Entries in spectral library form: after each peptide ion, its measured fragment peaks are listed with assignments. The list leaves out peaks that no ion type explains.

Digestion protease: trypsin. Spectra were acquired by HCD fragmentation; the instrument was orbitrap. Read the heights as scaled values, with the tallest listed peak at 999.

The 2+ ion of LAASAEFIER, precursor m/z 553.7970
102.06;52[imm(E)] 115.09;87[internal-AA-CO] 120.08;108[imm(F)] 131.08;120[internal-AS-CO]
141.07;35[internal-AS-H2O] 143.08;65[internal-AA] 157.13;848[a2] 158.09;36[y1-NH3]
159.08;157[internal-AS] 175.12;385[y1] 185.13;936[b2] 201.09;72[internal-AE]
212.10;120[internal-AAS-H2O] 230.11;59[internal-AAS] 233.17;43[internal-FI-CO] 256.17;109[b3]
261.16;30[internal-FI] 277.12;37[internal-EF] 287.14;67[y2-NH3] 288.12;95[internal-SAE]
304.16;80[y2] 325.19;38[b4-H2O] 348.16;57[internal-AEF] 359.16;69[internal-ASAE]
400.22;51[y3-NH3] 417.25;86[y3] 435.19;47[internal-SAEF] 564.32;317[y4]
675.35;38[y5-H2O] 693.36;299[y5] 764.40;346[y6] 833.42;33[y7-H2O]
851.43;689[y7] 904.46;67[y8-H2O] 905.45;40[y8-NH3] 922.47;999[y8]
975.50;33[y9-H2O] 993.50;568[y9]
Match confidence: very high

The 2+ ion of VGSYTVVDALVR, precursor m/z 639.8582
129.10;301[a2] 136.08;999[imm(Y)] 145.06;62[internal-GS] 157.10;383[b2]
158.09;91[y1-NH3] 173.13;134[internal-TV-CO] 175.12;519[y1] 183.11;62[internal-TV-H2O]
201.12;129[internal-TV] 223.11;301[internal-SY-CO] 226.12;180[b3-H2O] 244.13;248[b3]
247.11;87[internal-YT-H2O] 251.10;89[internal-SY] 257.16;104[y2-NH3] 265.12;66[internal-YT]
286.14;77[internal-VDA] 300.16;88[internal-DAL] 334.14;95[internal-SYT-H2O] 352.15;63[internal-SYT]
399.23;67[internal-VDAL] 458.31;551[y4] 490.23;93[b5-H2O] 573.34;341[y5]
672.41;776[y6] 771.48;669[y7] 872.52;982[y8] 1035.59;225[y9]
1122.62;140[y10] 1179.64;444[y11]
Match confidence: very high

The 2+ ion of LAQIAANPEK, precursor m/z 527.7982
101.07;514[imm(Q)] 102.06;385[imm(E)] 129.10;999[y1-H2O] 130.09;246[y1-NH3]
147.11;444[y1] 157.13;237[a2] 185.13;196[b2] 313.19;214[b3]
373.21;479[y3] 426.74;111[y8-H2O²⁺] 487.26;135[y4] 558.29;121[y5]
629.33;366[y6] 742.41;235[y7] 853.45;89[y8-NH3]
Match confidence: very high

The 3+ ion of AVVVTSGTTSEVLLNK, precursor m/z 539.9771
102.06;136[imm(E)] 129.10;407[y1-H2O] 130.09;103[y1-NH3] 143.12;999[a2]
147.11;209[y1] 159.08;39[internal-GT] 161.09;129[internal-TS-CO] 171.08;93[internal-TS-H2O]
171.11;652[b2] 171.15;382[internal-VV-CO] 173.13;188[internal-VT-CO] 183.11;72[internal-VT-H2O]
185.17;59[internal-VL-CO] 189.09;149[internal-TS] 199.15;227[internal-VV] 199.18;55[internal-LL-CO]
201.12;173[internal-VT] 213.16;65[internal-VL] 217.08;120[internal-SE] 227.18;57[internal-LL]
228.10;82[internal-TSG-H2O] 228.14;67[internal-LN] 229.12;61[internal-EV] 244.13;110[y2-NH3]
246.11;46[internal-TSG] 261.16;434[y2] 270.18;299[b3] 282.18;65[internal-VVT-H2O]
300.19;64[internal-VVT] 316.15;141[internal-SEV] 342.20;55[internal-EVL] 357.21;39[y3-NH3]
369.25;66[b4] 374.24;235[y3] 429.24;62[internal-SEVL] 470.30;44[b5]
487.33;279[y4] 586.40;169[y5] 715.44;92[y6] 802.47;153[y7]
903.52;80[y8] 1061.59;37[y10]
Match confidence: very high